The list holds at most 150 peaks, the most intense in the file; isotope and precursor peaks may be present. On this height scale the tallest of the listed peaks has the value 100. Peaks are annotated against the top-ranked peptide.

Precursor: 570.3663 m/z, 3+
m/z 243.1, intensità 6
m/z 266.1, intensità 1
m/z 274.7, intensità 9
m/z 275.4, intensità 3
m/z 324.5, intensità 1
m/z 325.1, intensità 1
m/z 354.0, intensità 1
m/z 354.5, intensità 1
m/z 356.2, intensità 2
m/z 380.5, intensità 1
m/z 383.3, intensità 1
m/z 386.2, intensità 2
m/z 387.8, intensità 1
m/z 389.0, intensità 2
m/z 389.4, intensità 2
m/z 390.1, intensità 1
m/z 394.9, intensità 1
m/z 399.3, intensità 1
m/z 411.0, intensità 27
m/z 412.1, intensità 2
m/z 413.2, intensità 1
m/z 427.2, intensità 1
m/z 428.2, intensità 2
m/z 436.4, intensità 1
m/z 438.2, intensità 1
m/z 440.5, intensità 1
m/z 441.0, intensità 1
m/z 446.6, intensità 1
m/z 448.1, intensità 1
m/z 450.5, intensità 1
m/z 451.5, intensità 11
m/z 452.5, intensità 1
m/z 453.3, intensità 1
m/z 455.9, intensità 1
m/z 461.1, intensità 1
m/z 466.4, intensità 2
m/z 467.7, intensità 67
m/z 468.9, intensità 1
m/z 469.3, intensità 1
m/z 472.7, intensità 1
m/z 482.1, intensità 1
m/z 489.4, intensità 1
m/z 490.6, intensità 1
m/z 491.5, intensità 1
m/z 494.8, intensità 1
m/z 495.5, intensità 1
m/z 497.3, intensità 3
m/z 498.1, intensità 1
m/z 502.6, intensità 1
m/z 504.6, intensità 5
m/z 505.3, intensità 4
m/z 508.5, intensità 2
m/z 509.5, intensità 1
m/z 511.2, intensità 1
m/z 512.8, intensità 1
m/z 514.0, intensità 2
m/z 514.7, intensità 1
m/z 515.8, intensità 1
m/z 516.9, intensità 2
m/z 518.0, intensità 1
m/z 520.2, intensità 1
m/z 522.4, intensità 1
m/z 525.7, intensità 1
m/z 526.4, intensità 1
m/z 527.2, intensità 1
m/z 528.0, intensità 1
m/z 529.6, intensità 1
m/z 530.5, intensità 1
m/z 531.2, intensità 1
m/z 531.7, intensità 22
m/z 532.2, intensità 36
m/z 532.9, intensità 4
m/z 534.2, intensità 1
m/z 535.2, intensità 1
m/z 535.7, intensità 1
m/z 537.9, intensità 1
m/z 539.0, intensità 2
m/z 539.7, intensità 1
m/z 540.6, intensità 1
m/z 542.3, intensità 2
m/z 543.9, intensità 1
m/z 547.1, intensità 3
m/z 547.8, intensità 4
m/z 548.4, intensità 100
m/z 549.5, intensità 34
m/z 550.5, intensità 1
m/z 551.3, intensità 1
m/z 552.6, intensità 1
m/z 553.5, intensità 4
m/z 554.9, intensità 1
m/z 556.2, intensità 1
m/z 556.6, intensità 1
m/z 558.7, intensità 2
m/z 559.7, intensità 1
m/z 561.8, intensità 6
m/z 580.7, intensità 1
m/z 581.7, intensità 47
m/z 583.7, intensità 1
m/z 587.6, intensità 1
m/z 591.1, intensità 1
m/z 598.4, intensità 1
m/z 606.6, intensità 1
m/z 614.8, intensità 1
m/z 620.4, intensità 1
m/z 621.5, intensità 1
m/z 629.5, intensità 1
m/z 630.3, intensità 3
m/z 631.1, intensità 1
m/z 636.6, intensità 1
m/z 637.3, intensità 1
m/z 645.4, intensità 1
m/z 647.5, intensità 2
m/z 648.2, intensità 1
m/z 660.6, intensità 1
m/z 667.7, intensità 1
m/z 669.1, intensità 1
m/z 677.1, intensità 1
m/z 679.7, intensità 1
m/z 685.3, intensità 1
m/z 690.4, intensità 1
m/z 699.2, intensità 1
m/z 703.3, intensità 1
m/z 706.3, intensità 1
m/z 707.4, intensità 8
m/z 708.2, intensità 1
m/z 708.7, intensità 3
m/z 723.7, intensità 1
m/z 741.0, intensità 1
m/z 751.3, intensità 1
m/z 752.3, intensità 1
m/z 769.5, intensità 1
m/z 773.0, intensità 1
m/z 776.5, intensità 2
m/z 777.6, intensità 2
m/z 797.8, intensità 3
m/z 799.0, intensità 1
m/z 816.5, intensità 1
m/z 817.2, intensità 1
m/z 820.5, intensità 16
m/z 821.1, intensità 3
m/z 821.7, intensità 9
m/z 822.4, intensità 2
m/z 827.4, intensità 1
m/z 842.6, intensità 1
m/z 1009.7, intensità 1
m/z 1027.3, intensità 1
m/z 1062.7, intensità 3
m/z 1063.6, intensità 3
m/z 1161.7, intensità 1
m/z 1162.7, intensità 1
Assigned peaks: 548.4 = y(2); 467.7 = b(6)++; 581.7 = b(8)++; 532.2 = b(7)++; 549.5 = y(2) isotope; 411.0 = b(5)++; 820.5 = b(5); 451.5 = y(1); 274.7 = y(2)++; 707.4 = b(4); 1062.7 = b(7); 1063.6 = b(7) isotope; 776.5 = y(4); 708.2 = b(4) isotope; 452.5 = y(1) isotope
Hits:
- [+304.2071]-ALFALLEVPK[+304.2071] (0.99)
Theoretical neutral mass: 1708.0784 Da
Share of listed intensity explained: 63%
Cleavages seen: 6 of 9
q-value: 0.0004
Source protein: FRY like transcription coactivator (Fryl, F8VQ05)
Taxon: Mus musculus
Neutral mass: 1708.077 Da
Residues whose order the peaks leave open: A1-A4

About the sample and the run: The sample under study is from Mus musculus. Sample conditions: material: retina; mixed conditions: nine mouse strains at 4, 12 and 18 months, both sexes, plus pooled carrier channel. Proteins were proteolysed with trypsin. Which instrument and fragmentation? Orbitrap Eclipse and CID. Fragments were measured at unit resolution, so match them within 0.5 m/z.